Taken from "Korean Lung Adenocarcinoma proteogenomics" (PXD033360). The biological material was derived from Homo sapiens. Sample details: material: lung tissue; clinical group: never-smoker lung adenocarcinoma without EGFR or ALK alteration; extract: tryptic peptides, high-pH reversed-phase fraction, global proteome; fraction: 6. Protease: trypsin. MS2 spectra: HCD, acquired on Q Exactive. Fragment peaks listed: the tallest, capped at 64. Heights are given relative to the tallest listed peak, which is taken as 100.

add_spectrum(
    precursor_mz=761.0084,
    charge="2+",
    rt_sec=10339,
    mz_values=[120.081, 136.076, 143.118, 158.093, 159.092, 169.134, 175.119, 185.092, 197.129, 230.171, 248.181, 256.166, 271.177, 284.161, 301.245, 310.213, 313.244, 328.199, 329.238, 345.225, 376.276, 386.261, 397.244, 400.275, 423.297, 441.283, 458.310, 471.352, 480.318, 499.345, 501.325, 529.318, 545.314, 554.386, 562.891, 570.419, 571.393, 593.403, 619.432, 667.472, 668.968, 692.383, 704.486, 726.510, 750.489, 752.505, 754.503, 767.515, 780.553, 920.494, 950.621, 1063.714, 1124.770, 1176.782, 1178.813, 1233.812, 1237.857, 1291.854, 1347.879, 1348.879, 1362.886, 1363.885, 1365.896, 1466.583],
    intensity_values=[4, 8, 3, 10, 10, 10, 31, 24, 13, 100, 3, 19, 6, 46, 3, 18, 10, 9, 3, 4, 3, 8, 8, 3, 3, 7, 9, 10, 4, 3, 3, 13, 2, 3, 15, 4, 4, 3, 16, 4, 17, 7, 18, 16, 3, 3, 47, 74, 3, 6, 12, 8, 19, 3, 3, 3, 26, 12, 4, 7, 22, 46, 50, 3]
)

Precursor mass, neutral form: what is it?
Take the m/z, subtract 1.00728, multiply what remains by 2, and you get 1520.002 Da.

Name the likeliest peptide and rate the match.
{"[Acetyl]-AAVLK[TMT6plex]PVLLGLR": "almost certain, 99%"}

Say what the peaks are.
158.093 y1-17
169.134 int PV-28
175.119 y1
185.092 b2
197.129 int PV
230.171 intact tag
256.166 a3
271.177 y2-17
284.161 b3
310.213 int PVL
328.199 y3-17
345.225 y3
397.244 b4
423.297 int PVLL
441.283 y4-17
458.310 y4
471.352 int LK[TMT6plex]
480.318 int PVLLG
554.386 int K[TMT6plex]PV
562.891 y8(2+)
570.419 int VLK[TMT6plex]
571.393 y5
593.403 int PVLLGL
619.432 y9(2+)
667.472 int VLK[TMT6plex]P
668.968 y10(2+)
704.486 y11(2+)
726.510 a5
750.489 y7-17
754.503 b5
767.515 y7
950.621 b7
1063.714 b8
1124.770 y8
1176.782 b9
1233.812 b10
1237.857 y9

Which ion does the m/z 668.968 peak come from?
Ion: y10(2+). m/z: 668.968. Corresponds to the last 10 residues (VLKPVLLGLR), charge 2+.

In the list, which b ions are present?
b2, b3, b4, b5, b7, b8, b9 and b10.